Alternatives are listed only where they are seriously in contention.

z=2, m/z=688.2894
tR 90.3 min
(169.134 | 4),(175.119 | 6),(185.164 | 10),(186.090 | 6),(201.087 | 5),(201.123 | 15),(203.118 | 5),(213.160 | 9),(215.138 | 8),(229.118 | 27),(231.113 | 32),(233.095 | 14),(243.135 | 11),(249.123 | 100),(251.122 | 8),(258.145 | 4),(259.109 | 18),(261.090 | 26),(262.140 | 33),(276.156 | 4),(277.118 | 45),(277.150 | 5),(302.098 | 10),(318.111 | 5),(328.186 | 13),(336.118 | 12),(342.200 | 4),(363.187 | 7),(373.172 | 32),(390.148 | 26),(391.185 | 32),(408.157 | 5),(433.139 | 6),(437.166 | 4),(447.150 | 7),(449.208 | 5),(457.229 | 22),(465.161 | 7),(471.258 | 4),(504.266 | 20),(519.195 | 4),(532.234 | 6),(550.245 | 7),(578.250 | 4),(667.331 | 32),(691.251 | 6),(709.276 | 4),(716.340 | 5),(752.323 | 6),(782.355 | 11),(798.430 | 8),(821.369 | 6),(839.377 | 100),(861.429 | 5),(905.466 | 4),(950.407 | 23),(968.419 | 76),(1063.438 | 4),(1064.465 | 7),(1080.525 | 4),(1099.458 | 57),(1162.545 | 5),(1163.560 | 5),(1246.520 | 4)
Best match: EFMEGDYIEDK
Est. probability: 99%
Theoretical neutral mass: 1374.5649 Da
Precursor mass error: -0.5 ppm
Explained intensity: 71%
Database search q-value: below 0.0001
Source protein: Uncharacterized protein (aq_126, O66526)
Organism: Aquifex aeolicus
Ions assigned: 262.140 y2; 391.185 y3; 504.266 y4; 667.331 y5; 782.355 y6; 839.377 y7; 968.419 y8; 1099.458 y9; 1246.520 y10; 277.118 b2; 408.157 b3; 373.172 y3-H2O; 821.369 y7-H2O; 950.407 y8-H2O; 259.109 b2-H2O; 390.148 b3-H2O; 519.195 b4-H2O; 249.123 a2; 215.138 IE-CO internal; 233.095 ME-CO internal; 243.135 IE internal; 261.090 ME internal; 302.098 EGD internal; 318.111 MEG internal; 336.118 GDY internal; 433.139 MEGD internal; 465.161 EGDY internal

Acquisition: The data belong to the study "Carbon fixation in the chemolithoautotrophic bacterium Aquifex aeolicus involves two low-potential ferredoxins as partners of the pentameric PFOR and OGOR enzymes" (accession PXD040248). The biological source of the sample is Aquifex aeolicus. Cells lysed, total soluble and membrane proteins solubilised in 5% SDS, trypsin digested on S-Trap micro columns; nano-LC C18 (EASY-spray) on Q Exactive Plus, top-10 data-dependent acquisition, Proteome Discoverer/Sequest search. The sample: strain: VF5; material: cells; medium: SME mineral medium with thiosulfate under H2/CO2; time: late exponential phase; extract: total protein extract (5% SDS), S-Trap digestion. Digested with trypsin. Fragmentation = HCD.